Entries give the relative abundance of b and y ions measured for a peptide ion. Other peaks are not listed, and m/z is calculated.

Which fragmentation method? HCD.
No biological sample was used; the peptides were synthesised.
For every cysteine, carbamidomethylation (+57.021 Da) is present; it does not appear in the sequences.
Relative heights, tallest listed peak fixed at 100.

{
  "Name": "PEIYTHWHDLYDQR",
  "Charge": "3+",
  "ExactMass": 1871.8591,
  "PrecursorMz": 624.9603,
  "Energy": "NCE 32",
  "mz_values": [175.119,227.103,303.178,340.187,371.182,418.204,473.723,503.250,532.751,566.762,581.268,590.265,604.298,635.292,646.807,685.815,694.352,741.357,767.347,785.852,809.379,823.889,888.410,927.436,946.438,1132.517,1269.576],
  "intensity_values": [7,59,100,12,1,4,9,2,2,5,8,8,2,13,2,8,17,4,13,3,20,15,10,1,24,14,2],
  "assignment": ["y1","b2","y2","b3","b6++","y3","y7++","b4","b8++","y8++","y4","b9++","b5","y9++","b10++","y10++","y5","b6","y11++","b12++","y6","y12++","y13++","b7","y7","y8","y9"]
}

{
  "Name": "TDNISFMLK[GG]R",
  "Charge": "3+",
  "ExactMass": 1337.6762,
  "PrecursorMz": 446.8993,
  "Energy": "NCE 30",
  "mz_values": [175.119,217.082,265.674,331.125,331.194,404.729,417.257,444.209,448.245,504.787,530.341,531.241,661.381,678.309,808.450,895.482,1008.566],
  "intensity_values": [21,25,2,27,9,4,54,10,2,4,100,8,64,7,29,50,3],
  "assignment": ["y1","b2","y3++","b3","y4++","y5++","y2","b4","y6++","y7++","y3","b5","y4","b6","y5","y6","y7"]
}

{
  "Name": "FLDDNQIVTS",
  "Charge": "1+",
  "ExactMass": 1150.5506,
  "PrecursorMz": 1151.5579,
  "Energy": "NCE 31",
  "mz_values": [207.098,261.160,376.187,491.214,547.309,605.257,733.315,846.399,945.468],
  "intensity_values": [5,30,30,36,2,58,100,26,5],
  "assignment": ["y2","b2","b3","b4","y5","b5","b6","b7","b8"]
}

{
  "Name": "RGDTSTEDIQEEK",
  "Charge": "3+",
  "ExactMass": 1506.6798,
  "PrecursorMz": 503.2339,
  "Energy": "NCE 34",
  "mz_values": [147.113,203.103,214.130,276.155,323.674,329.157,405.198,430.204,517.237,533.257,618.284,646.341,747.327,761.368,862.354,890.410,975.438,991.458],
  "intensity_values": [28,11,7,34,7,66,32,63,72,61,57,51,24,100,90,36,3,10],
  "assignment": ["y1","y3++","b2","y2","y5++","b3","y3","b4","b5","y4","b6","y5","b7","y6","b8","y7","b9","y8"]
}

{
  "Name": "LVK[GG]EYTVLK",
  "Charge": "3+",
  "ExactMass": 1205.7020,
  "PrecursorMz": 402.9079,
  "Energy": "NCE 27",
  "mz_values": [147.113,213.160,228.152,230.660,260.197,359.265,374.205,460.313,497.782,547.316,584.340,623.376,747.404,752.419,848.451],
  "intensity_values": [100,61,14,7,96,54,9,87,61,35,10,69,7,73,10],
  "assignment": ["y1","b2","b3++","y4++","y2","y3","b5++","y4","y7++","y8++","b4","y5","b5","y6","b6"]
}